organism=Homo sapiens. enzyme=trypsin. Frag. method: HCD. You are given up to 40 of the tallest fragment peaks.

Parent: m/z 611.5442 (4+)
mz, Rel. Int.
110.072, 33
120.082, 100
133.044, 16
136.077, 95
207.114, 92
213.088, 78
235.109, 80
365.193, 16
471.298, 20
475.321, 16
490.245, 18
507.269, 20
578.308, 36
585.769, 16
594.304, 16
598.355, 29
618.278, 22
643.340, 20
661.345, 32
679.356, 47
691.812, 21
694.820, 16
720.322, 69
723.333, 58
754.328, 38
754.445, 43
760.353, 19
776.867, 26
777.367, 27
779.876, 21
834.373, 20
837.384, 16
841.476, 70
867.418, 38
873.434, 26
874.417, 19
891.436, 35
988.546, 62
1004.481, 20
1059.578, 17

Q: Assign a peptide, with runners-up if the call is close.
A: QVHAAATPDLGFAC[+57.0215]HLC[+57.0215]GQSFR - 0.99

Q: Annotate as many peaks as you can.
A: {"y5": 594.304, "y6": 754.328, "y7": 867.418, "y8": 1004.481, "y10 2+": 618.278, "y11 2+": 691.812, "y12 2+": 720.322, "y13 2+": 776.867, "y14 2+": 834.373, "b3": 365.193, "b5": 507.269, "b6": 578.308, "b7": 679.356, "b9": 891.436, "b5-NH3": 490.245, "b7-H2O": 661.345, "b9-NH3": 874.417, "SF-CO internal": 207.114, "PD internal": 213.088, "SF internal": 235.109, "imm(H)": 110.072, "imm(F)": 120.082, "imm(C(cam))": 133.044, "y13 2+ iso1": 777.367}

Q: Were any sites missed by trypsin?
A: Missed cleavages: none.

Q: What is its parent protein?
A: DNA-binding protein REPIN1 (REPIN1, Q9BWE0), residues 105 to 126.

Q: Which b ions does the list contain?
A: b3, b5, b6, b7 and b9.

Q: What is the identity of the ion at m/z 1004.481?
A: The peak at m/z 1004.481 is assigned to y8, which represents the last 8 residues (HLCGQSFR), charge 1+.